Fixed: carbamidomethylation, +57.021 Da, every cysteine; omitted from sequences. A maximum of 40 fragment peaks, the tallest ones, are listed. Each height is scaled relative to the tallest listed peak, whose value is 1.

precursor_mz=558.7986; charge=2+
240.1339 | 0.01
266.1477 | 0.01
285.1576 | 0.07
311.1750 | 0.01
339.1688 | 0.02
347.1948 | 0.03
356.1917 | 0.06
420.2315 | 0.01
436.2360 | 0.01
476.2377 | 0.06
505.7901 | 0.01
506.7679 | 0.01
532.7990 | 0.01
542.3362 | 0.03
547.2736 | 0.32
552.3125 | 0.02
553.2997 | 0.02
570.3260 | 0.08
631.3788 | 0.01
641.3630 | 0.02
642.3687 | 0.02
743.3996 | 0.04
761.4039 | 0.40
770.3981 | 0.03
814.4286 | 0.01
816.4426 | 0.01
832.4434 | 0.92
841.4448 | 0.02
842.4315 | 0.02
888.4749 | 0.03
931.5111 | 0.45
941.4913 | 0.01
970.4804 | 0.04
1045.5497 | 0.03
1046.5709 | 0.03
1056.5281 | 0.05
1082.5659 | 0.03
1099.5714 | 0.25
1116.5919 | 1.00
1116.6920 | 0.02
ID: ANVAK(+86.04)AEAEK
Reliability: 0.90
Monoisotopic mass: 1115.5823 Da
Precursor mass error: +0.4 ppm
Precursor neutral mass: 1115.583 Da
Annotation: 347.1948 y3+, 476.2377 y4+, 547.2736 y5+, 761.4039 y6+, 832.4434 y7+, 931.5111 y8+, 1045.5497 y9+, 285.1576 b3+, 356.1917 b4+, 570.3260 b5+, 641.3630 b6+, 770.3981 b7+, 841.4448 b8+, 970.4804 b9+, 743.3996 y6-H2O+, 814.4286 y7-H2O+, 339.1688 b4-NH3+, 552.3125 b5-H2O+, 553.2997 b5-NH3+, 1116.5919 precursor+

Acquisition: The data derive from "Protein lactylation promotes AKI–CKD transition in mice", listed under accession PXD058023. Species sampled: Mus musculus. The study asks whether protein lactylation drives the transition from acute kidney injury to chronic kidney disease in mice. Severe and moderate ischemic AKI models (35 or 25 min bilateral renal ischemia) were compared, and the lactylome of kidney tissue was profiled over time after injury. Sample conditions: material: kidney. For digestion, trypsin was used. MS/MS acquired on timsTOF Pro. Processing: isotope clusters collapsed and converted to charge 1; other peaks left as measured.